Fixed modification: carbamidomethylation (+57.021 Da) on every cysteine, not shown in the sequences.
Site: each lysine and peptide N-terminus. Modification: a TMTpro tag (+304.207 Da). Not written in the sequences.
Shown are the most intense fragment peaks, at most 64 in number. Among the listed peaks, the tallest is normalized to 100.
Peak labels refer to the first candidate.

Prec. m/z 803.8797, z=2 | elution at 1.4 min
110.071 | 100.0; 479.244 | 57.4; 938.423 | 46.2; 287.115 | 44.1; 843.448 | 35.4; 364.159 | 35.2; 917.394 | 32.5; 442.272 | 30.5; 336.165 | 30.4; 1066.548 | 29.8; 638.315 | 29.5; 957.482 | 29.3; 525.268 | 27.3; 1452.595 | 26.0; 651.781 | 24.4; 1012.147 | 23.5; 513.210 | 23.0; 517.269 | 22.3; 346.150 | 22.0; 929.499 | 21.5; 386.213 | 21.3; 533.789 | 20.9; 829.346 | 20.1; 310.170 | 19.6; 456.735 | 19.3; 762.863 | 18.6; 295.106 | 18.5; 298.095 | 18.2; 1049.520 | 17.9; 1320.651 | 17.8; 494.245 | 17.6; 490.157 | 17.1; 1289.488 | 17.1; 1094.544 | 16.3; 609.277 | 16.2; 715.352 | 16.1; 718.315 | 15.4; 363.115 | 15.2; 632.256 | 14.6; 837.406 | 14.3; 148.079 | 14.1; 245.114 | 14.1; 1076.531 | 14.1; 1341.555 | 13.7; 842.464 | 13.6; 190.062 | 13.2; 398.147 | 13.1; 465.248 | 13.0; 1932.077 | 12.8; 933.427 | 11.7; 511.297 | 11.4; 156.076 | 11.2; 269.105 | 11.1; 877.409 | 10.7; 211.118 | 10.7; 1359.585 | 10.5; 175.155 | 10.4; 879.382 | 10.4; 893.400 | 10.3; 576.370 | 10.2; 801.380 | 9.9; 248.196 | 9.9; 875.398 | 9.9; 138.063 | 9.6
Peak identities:
y2 +HM: 287.115
y4 +PE: 513.210
b1 +H: 442.272
b4 +CLQ: 843.448
b5 +N: 957.482
b5 2+: 479.244
b6 +H: 1094.544
b8 +PE: 1320.651
y2-H2O: 269.105
y3-H2O: 398.147
y5-H2O: 632.256
b6-H2O: 1076.531
a6: 1066.548
internal-HPE-H2O: 346.150
internal-HPE: 364.159
imm. H: 110.071
Candidate: HCLQNHPEHM (prob. 0.95)
Modifications: only the fixed ones
Matched intensity: 37%
Backbone bonds with an ion: 5 of 9
From protein: Glycerol-3-phosphate dehydrogenase [NAD(+)], cytoplasmic (GPD1, P21695)
Residues: 340-349
Species: Homo sapiens
Observed mass: 1605.745 Da
Order not shown by the fragments: C2-Q4, P7-E8, H9-M10

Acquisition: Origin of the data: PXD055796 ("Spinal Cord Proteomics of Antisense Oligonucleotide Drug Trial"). Sample source (organism): Homo sapiens. The peptides come from proteins digested with trypsin. Setup: Orbitrap Astral, HCD.